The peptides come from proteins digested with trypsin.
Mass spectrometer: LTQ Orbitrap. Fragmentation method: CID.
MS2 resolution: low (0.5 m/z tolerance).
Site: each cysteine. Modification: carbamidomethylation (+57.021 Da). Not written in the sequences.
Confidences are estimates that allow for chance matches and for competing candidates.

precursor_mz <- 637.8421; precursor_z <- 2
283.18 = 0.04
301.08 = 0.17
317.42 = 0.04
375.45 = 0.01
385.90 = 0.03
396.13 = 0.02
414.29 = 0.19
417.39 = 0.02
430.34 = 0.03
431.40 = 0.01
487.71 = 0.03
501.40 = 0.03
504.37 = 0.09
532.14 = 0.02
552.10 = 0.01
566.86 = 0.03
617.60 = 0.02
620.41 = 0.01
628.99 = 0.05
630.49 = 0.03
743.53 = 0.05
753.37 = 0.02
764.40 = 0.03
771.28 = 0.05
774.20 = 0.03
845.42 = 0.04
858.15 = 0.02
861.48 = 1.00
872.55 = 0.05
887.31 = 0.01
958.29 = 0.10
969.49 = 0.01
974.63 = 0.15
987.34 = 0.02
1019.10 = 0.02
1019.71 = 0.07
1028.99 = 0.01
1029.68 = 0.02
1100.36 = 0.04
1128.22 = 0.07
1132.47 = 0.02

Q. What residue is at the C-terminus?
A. That is arginine (R).

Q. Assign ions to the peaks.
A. y3 +EIR 417.39, y4 +S 504.37, y6 +FL 764.40, y7 +P 861.48, y8 +L 974.63, y8++ 487.71, b3 +DGQ 301.08, b4 +L 414.29, b7 +PFL 771.28, b10 +SEI 1100.36, b3-H2O 283.18, a7 743.53, precursor-H2O++ 628.99

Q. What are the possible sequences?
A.
* DGQLPFLSEIR (0.99)